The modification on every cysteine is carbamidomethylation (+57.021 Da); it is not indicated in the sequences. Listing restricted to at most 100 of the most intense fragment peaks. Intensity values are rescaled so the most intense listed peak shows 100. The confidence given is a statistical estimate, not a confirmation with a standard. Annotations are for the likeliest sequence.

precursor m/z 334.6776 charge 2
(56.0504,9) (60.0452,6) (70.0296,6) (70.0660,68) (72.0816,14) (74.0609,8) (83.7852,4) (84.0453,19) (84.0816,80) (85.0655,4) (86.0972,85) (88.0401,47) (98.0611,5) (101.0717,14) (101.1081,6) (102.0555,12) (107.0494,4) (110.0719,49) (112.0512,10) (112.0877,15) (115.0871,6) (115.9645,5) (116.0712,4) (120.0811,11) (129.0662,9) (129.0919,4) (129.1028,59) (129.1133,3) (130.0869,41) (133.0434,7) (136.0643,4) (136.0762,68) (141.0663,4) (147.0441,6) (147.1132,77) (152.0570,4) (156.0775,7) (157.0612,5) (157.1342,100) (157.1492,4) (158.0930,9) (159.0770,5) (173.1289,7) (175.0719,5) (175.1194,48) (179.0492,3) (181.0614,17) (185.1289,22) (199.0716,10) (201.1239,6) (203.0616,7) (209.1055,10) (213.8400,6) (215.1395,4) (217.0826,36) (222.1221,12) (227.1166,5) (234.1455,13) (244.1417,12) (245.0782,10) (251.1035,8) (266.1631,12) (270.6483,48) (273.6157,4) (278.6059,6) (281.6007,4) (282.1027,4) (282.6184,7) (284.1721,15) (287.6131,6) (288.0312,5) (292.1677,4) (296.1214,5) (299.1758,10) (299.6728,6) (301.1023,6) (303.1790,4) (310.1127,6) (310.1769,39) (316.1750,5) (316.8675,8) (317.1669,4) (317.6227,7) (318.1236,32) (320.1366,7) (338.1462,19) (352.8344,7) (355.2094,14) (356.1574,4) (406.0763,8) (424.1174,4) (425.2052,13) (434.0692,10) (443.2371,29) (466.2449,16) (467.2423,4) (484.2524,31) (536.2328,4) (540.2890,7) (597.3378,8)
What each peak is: 175.12 = y1 +R; 443.24 = y4 +PGN; 222.12 = y4^2+; 540.29 = y5 +P; 270.65 = y5^2+; 129.07 = b2 +GA; 158.09 = y1-NH3; 101.07 = a2; 70.07 = imm. P; 112.09 = imm. R-NH3; 129.11 = imm. R
Proposed peptides:
* GAPPGNR (0.45)

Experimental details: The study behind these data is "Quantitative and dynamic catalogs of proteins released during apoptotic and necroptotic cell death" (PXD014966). The origin of the sample is Homo sapiens. The peptides result from digestion with trypsin. Fragmentation was carried out by HCD.